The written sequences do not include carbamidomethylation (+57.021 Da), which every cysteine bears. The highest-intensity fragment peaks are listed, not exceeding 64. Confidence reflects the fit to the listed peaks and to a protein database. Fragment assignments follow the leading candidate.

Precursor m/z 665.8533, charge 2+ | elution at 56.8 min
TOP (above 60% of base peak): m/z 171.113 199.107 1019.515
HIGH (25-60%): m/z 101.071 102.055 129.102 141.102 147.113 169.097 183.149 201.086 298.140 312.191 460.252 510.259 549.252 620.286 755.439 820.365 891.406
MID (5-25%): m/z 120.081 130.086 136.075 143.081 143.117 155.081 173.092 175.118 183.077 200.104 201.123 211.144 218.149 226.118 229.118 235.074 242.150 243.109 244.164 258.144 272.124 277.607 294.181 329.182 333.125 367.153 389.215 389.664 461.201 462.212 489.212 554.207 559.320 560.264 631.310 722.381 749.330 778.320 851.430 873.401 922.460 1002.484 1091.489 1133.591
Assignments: imm Q at 101.071 | imm E at 102.055 | y1-H2O at 129.102 | y1-NH3 at 130.086 | imm Y at 136.075 | y1 at 147.113 | a2 at 171.113 | b2 at 199.107 | y2-NH3 at 258.144 | b3-H2O at 294.181 | int(PAE) at 298.140 | b3 at 312.191 | y3 at 389.215 | y4 at 460.252 | int(PAEY) at 461.201 | y9(2+) at 510.259 | y5 at 559.320 | int(PAEYVA) at 631.310 | y6 at 722.381 | y7 at 851.430 | y8 at 922.460 | y9-NH3 at 1002.484 | y9 at 1019.515
Rank 1: TPLPAEYVANQK [firm]
Formula: C60H95N15O19 | Theoretical neutral mass: 1329.6929 Da | Precursor error: -0.6 ppm | Matched intensity: 50% | Protein match: 60S ribosomal protein L6 (D9Q98_002847, A0A9D4TUH9) | Precursor neutral mass: 1329.692 Da | Residues whose order the peaks leave open: T1-P2, N10-Q11
Likely interfering peptide: NQM[+15.9949]M[+15.9949]QLQAEAAEASDEAK (3+), giving y2 at 218.149 | b2 at 243.109 | y5 at 549.252 | y6 at 620.286 | y7 at 749.330 | b6 at 778.320 | y8 at 820.365 | y9 at 891.406 | y11 at 1091.489

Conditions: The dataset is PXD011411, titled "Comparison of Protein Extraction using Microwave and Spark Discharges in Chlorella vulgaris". Taxon: Chlorella vulgaris. Pellets bead-homogenised in TRIS/NaCl/TCEP buffer with CHAPS rinse; acetone precipitation, TCEP reduction, iodoacetamide alkylation, trypsin digestion, C18 stage-tip desalting; nano-LC reversed-phase C18 245 min gradient on Q Exactive, DDA Top10 HCD, label-free. Enzyme used for proteolysis: trypsin. Mass spectrometer Q Exactive, fragmentation HCD.